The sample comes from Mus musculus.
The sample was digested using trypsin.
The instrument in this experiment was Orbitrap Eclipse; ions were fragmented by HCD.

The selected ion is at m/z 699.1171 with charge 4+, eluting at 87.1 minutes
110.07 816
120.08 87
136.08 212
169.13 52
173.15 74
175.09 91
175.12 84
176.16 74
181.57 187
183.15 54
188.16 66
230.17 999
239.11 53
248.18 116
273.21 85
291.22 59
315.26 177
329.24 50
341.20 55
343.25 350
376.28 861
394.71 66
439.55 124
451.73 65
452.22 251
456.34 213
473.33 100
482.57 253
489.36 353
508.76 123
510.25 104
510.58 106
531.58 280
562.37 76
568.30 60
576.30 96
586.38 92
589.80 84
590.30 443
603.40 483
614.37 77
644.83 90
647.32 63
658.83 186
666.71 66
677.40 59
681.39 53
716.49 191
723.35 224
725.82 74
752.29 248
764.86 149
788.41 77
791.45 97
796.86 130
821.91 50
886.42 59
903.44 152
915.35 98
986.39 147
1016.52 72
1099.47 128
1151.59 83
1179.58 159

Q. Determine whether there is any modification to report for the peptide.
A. Yes, report a TMT 6/10/11-plex tag on the N-terminus, deamidation on N5, oxidation on M11 and a TMT 6/10/11-plex tag on K20.

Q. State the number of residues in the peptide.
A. The peptide has 20 residues.

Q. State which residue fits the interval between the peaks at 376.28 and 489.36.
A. The difference is 113.08, which corresponds to leucine or isoleucine (L/I), residue mass 113.08.

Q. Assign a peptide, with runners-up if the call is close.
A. (tmt)-TREGN(deam)DLYHEM(ox)IESGVINLK(tmt) - highly likely

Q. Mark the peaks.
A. 110.07 -> immonium H, 136.08 -> immonium Y, 230.17 -> whole tag, 376.28 -> y1, 394.71 -> b5++, 439.55 -> b9+++, 452.22 -> b6++, 482.57 -> b10+++, 489.36 -> y2, 508.76 -> b7++, 531.58 -> b11+++, 586.38 -> y3-NH3, 590.30 -> b8++, 603.40 -> y3, 658.83 -> b9++, 716.49 -> y4, 723.35 -> b10++, 788.41 -> b5, 796.86 -> b11++, 903.44 -> b6, 1016.52 -> b7, 1151.59 -> a8, 1179.58 -> b8